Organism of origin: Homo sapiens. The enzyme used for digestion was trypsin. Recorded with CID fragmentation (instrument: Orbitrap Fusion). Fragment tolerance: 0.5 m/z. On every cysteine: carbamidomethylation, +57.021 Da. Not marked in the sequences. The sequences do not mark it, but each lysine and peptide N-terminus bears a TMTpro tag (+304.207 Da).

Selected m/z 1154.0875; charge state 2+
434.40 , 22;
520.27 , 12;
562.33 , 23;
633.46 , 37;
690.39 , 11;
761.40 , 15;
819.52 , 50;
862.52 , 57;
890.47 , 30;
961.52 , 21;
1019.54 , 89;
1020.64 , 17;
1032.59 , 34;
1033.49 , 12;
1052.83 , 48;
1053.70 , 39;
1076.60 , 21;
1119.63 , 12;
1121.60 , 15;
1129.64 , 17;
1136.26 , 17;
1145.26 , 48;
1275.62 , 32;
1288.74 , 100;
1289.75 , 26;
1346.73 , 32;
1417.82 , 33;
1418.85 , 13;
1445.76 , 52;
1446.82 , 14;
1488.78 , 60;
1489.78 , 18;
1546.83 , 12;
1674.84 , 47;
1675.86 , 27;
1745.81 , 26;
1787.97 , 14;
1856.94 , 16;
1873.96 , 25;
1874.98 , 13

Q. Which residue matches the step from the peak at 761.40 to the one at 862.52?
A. The interval measures 101.12 and matches threonine (T), residue mass 101.05.

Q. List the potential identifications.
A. EQAGEAEGAQAVTQLMVDR
Assignment confidence: very high, 99%

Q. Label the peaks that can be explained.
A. 520.27 (y4), 761.40 (y6), 862.52 (y7), 961.52 (y8), 1032.59 (y9), 1288.74 (y12), 1417.82 (y13), 1488.78 (y14), 1674.84 (y16), 1745.81 (y17), 1873.96 (y18), 434.40 (b1), 562.33 (b2), 690.39 (b4), 819.52 (b5), 890.47 (b6), 1019.54 (b7), 1076.60 (b8), 1275.62 (b10), 1346.73 (b11), 1445.76 (b12), 1546.83 (b13), 1787.97 (b15), 1856.94 (y18-NH3), 1129.64 (b9-H2O), 1119.63 (a9), 633.46 (y5 or b3), 1145.26 (precursor-H2O²⁺), 1020.64 (b7 M+1), 1033.49 (y9 M+1), 1289.75 (y12 M+1), 1418.85 (y13 M+1), 1446.82 (b12 M+1), 1489.78 (y14 M+1), 1675.86 (y16 M+1), 1874.98 (y18 M+1)

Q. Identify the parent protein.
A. AP-3 complex subunit delta-1 (AP3D1, O14617), residues 538 to 556.

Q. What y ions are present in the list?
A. y4, y6, y7, y8, y9, y12, y13, y14, y16, y17 and y18.